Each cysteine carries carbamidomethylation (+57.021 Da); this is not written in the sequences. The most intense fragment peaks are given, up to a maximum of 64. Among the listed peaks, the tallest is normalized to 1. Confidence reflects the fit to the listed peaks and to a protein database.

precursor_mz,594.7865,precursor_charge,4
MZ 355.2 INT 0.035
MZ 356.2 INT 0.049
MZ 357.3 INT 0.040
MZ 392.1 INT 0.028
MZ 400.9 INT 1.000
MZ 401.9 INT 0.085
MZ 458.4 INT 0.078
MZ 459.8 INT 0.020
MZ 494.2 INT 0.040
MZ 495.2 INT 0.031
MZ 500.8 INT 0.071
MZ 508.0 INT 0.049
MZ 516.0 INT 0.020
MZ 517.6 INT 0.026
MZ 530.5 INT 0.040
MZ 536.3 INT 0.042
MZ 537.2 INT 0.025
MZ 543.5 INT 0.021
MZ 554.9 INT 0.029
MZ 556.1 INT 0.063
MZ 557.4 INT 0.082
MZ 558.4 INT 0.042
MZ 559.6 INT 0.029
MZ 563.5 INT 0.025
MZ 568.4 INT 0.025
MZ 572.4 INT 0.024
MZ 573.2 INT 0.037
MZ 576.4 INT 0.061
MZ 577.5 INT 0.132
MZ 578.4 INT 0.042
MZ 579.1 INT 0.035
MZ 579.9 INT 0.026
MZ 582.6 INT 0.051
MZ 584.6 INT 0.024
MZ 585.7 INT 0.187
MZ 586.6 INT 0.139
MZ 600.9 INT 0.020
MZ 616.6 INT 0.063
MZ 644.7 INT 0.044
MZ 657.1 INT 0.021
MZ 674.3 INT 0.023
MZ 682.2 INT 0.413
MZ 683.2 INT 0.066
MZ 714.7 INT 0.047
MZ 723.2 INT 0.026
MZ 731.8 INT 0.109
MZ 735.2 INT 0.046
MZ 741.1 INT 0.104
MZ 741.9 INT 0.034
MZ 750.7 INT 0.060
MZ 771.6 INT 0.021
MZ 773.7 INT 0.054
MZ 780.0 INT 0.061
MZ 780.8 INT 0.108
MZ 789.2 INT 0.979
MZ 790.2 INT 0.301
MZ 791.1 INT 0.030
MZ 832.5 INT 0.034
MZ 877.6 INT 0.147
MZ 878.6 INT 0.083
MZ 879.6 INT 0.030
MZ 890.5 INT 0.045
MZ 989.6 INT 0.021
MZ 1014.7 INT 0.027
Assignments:
mz,ion
557.4,y5
682.2,y12^2
741.1,y19^3
530.5,b4
877.6,b7
1014.7,b8
731.8,b12^2
789.2,b13^2
400.9,b10^3 or y7^2
878.6,b7 13C
Ranking:
  RPFELAYHGQFDDSRPNNGR, confident
Matched intensity: 52%
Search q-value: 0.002
Stretches of unproven order: P2-E4, L5-Y7, G9-D12, S14-R15, P16-R20

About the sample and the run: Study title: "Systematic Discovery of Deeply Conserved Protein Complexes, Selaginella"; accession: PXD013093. The sample is from Selaginella moellendorffii. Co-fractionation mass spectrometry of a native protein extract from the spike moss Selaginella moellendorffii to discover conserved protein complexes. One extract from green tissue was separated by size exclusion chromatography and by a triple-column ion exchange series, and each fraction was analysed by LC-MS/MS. Sample details: run type: fraction series; material: green tissue; extract: native protein extract, size exclusion chromatography; fraction: SEC fraction 30. Proteins were digested with trypsin. Instrument: Orbitrap Fusion Lumos. Fragments were measured at unit resolution, so match them within 0.5 m/z.